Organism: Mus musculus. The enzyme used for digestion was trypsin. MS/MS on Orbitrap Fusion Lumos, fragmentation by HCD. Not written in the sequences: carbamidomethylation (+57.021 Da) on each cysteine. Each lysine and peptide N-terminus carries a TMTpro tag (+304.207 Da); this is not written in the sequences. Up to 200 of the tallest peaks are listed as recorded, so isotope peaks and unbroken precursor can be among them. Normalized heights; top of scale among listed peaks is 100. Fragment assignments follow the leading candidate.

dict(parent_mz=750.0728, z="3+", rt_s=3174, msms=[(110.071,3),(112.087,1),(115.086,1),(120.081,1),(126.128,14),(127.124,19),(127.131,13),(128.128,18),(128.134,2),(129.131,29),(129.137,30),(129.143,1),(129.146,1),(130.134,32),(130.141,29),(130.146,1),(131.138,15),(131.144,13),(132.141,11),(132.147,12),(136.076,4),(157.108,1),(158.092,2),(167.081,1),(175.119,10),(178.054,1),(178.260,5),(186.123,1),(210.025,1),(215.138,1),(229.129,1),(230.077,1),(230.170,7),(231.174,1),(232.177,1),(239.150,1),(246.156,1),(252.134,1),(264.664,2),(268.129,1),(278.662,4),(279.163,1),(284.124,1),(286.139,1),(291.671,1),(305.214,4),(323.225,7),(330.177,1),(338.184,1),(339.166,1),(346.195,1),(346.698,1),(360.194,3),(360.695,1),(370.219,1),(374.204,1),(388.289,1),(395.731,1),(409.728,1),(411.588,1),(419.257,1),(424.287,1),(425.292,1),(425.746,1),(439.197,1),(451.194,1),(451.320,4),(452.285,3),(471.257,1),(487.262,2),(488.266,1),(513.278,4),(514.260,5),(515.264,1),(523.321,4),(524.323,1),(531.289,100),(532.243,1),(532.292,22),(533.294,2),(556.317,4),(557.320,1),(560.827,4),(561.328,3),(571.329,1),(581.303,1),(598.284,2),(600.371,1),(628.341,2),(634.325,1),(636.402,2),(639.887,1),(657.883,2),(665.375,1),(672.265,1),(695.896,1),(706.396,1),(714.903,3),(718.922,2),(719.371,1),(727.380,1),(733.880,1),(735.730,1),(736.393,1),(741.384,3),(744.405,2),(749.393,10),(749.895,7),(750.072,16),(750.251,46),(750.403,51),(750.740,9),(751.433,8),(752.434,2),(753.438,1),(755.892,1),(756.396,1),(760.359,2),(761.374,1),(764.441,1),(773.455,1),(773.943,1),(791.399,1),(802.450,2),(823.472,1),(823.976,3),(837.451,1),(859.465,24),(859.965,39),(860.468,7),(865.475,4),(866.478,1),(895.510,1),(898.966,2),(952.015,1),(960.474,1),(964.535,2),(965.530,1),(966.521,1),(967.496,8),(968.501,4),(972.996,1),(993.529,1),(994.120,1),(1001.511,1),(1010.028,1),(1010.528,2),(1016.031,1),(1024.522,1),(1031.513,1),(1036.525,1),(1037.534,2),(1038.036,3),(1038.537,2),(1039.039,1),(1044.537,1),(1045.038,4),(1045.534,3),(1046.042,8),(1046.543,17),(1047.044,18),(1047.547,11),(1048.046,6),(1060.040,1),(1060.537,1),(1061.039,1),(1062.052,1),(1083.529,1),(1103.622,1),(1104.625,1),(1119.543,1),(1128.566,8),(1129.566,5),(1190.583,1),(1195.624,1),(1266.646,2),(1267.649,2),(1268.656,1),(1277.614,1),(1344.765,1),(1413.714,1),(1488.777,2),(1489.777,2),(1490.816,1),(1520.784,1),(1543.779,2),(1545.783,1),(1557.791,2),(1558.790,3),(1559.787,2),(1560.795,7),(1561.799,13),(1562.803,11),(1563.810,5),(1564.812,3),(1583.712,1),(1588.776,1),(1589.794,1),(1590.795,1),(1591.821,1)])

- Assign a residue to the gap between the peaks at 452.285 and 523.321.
  Observed 71.036, residue mass 71.037, matched to alanine (A).

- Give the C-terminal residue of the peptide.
  R (arginine).

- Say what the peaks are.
  175.119 -> y1, 246.156 -> y2, 531.289 -> y5, 760.359 -> y8, 960.474 -> y10, 1031.513 -> y11, 1128.566 -> y12, 898.966 -> y18(2+), 452.285 -> b1, 523.321 -> b2, 636.402 -> b3, 865.475 -> b5, 964.535 -> b6, 560.827 -> b7(2+), 859.465 -> b14(2+), 157.108 -> y1-H2O, 158.092 -> y1-NH3, 229.129 -> y2-NH3, 330.177 -> y3-NH3, 513.278 -> y5-H2O, 514.260 -> y5-NH3, 1266.646 -> y13-H2O, 1267.649 -> y13-NH3, 634.325 -> y13-NH3(2+), 1103.622 -> b7-NH3, 764.441 -> b12-H2O(2+), 424.287 -> a1, 750.072 -> parent(3+), 230.077 -> DN internal, 268.129 -> PST-H2O internal, 286.139 -> PST internal, 370.219 -> NVR internal, 112.087 -> R-NH3 immonium, 120.081 -> F immonium, 305.214 -> cleaved tag, 126.128 -> tag reporter, 127.124 -> tag reporter, 127.131 -> tag reporter, 128.128 -> tag reporter, 128.134 -> tag reporter, 129.131 -> tag reporter, 129.137 -> tag reporter, 129.143 -> tag reporter, 129.146 -> tag reporter, 130.134 -> tag reporter, 130.141 -> tag reporter, 130.146 -> tag reporter, 131.138 -> tag reporter, 131.144 -> tag reporter, 132.141 -> tag reporter, 132.147 -> tag reporter, 425.292 -> a1 13C, 515.264 -> y5-NH3 13C, 524.323 -> b2 13C, 532.292 -> y5 13C, 533.294 -> y5 13C2, 561.328 -> b7(2+) 13C, 859.965 -> b14(2+) 13C, 860.468 -> b14(2+) 13C2, 866.478 -> b5 13C, 965.530 -> b6 13C, 1104.625 -> b7-NH3 13C, 1129.566 -> y12 13C, 1268.656 -> y13-NH3 13C

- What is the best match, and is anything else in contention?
  FALDNVRPATVGGDPSTAR (prob. 0.99)

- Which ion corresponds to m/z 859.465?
  m/z 859.465 corresponds to b14(2+), i.e. the first 14 residues (FALDNVRPATVGGD), charge 2+.

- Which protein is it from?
  Nidogen-2 (Nid2, O88322), residues 275 to 293 (other genes whose proteins hold it: 1).

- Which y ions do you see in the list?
  y1, y2, y5, y8, y10, y11, y12 and y18.

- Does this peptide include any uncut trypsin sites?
  None.